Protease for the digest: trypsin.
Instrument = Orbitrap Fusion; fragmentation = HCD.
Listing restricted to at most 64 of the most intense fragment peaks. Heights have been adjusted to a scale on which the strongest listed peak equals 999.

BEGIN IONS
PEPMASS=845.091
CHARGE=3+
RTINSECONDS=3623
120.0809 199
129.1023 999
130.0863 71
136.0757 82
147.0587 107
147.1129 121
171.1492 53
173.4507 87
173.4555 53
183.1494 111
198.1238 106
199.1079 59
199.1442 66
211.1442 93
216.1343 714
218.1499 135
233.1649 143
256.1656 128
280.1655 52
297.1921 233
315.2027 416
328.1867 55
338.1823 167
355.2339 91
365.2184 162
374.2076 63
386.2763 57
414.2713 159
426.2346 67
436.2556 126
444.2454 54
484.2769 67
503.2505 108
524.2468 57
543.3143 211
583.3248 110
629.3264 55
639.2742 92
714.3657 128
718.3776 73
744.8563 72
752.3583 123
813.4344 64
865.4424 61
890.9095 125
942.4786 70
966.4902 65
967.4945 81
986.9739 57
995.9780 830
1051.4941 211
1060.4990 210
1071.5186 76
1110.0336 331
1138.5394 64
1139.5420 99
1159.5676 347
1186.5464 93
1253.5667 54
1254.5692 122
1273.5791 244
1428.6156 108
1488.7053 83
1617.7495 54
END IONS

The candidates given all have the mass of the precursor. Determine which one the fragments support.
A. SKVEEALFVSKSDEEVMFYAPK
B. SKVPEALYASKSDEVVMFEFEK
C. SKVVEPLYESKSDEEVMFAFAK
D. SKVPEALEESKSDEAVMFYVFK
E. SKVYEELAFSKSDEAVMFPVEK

The answer is C.

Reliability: 99%
Assigned peaks:
* 129.1023 = y1-H2O
* 995.9780 = y17(2+)
* 216.1343 = b2
* 315.2027 = b3
* 1159.5676 = y20(2+)
* 1110.0336 = y19(2+)
* 1273.5791 = y11
* 297.1921 = b3-H2O
* 1051.4941 = y18-H2O(2+)
* 543.3143 = b5
* 1060.4990 = y18(2+)
* 120.0809 = immonium F
* 365.2184 = y3
* 414.2713 = b4
* 218.1499 = y2
* 714.3657 = y6
* 436.2556 = y4
* 890.9095 = y15(2+)
* 147.1129 = y1
* 183.1494 = int. PL-CO
* 583.3248 = y5
* 503.2505 = int. EPLY
* 198.1238 = b2-H2O
* 211.1442 = int. PL
* 1186.5464 = y10
* 1488.7053 = y13
* 136.0757 = immonium Y
* 1071.5186 = y9
* 718.3776 = int. PLYESK
* 744.8563 = y13(2+)
* 130.0863 = y1-NH3
* 942.4786 = y8
* 199.1442 = int. VV
* 813.4344 = y7
* 374.2076 = int. PLY
* 199.1079 = b2-NH3
* 386.2763 = a4
* 986.9739 = y17-H2O(2+)
* 328.1867 = int. VVE
* 1617.7495 = y14
* 171.1492 = int. VV-CO